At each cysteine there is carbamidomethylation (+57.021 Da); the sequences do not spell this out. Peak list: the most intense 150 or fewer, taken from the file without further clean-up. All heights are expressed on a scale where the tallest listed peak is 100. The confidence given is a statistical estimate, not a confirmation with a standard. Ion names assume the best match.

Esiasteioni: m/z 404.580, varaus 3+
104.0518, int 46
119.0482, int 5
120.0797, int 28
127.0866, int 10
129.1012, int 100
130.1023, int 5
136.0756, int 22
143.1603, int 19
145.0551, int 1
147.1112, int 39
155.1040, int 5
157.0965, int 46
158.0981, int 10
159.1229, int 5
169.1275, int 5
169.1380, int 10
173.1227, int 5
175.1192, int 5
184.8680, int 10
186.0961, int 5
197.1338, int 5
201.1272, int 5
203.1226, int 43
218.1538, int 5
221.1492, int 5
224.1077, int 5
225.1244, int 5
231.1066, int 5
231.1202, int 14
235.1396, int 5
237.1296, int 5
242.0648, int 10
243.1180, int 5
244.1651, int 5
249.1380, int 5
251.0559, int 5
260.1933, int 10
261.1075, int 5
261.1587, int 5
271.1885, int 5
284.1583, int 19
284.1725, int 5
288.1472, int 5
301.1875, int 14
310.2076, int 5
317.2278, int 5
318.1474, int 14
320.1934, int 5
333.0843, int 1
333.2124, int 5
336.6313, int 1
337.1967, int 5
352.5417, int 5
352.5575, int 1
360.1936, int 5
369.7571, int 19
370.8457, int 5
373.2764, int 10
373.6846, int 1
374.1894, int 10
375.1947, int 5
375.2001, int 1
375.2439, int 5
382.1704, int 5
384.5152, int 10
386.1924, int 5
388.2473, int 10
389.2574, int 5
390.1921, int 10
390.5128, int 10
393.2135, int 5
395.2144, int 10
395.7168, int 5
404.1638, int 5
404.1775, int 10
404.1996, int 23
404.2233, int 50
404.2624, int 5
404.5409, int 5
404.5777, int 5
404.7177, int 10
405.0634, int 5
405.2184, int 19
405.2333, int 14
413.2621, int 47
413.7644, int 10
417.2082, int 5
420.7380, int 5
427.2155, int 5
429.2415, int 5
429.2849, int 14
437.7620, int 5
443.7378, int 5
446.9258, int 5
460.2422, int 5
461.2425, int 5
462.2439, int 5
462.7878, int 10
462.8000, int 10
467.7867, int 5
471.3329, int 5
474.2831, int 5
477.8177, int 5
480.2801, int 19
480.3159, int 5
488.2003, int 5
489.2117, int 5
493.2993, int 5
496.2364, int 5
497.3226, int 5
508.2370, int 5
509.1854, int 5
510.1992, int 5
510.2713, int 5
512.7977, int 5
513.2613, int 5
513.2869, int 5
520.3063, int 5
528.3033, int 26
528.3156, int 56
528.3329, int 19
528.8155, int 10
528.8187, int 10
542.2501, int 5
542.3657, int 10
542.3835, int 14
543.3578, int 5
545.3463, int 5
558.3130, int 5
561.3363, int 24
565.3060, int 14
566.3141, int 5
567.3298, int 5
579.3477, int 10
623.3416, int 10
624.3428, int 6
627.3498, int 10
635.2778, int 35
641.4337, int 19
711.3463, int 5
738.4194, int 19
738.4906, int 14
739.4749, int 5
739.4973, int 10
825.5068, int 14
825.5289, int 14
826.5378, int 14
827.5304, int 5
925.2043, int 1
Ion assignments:
- 147.1112: y(1)
- 301.1875: y(3)
- 429.2849: y(4)
- 542.3657: y(5)
- 641.4337: y(6)
- 738.4906: y(7)
- 369.7571: y(7)++
- 825.5289: y(8)
- 413.2621: y(8)++
- 462.8000: y(9)++
- 528.3156: y(10)++
- 157.0965: b(2)
- 288.1472: b(3)
- 284.1583: y(3)-NH3
- 129.1012: a(2)
- 404.5777: precursor+++
- 310.2076: internal PVL
- 318.1474: internal MVS
- 104.0518: imm(M)
- 130.1023: a(2) M+1
- 158.0981: b(2) M+1
- 413.7644: y(8)++ M+1
- 528.8155: y(10)++ M+1
- 528.8187: y(10)++ M+1
- 739.4973: y(7) M+1
- 826.5378: y(8) M+1
- 827.5304: y(8) M+2
Top hit: GVMVSPVLKPGK - 0.99
Calculated mass: 1210.7108 Da
Matched intensity: 36%
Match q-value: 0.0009
From protein: Maltase (AGLU_0, A0A438J764)
Position in protein: 774-785
Protein's organism: Vitis vinifera
Observed mass: 1210.718 Da

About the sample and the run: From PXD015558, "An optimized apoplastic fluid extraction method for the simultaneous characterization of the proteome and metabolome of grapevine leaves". The specimen is from Vitis vinifera. Apoplastic fluid from vacuum-infiltrated leaves; proteins precipitated with ammonium acetate in methanol, separated by 1D gel into two fractions, in-gel trypsin digestion; nanoLC425 Eksigent coupled to a TripleTOF 6600, search against NCBI Vitis vinifera. Recorded for this sample: material: leaf apoplastic fluid; extract: apoplastic proteins, methanol/ammonium acetate precipitated, in-gel trypsin digest. The enzyme used for digestion was trypsin. For these measurements the instrument was TripleTOF 6600.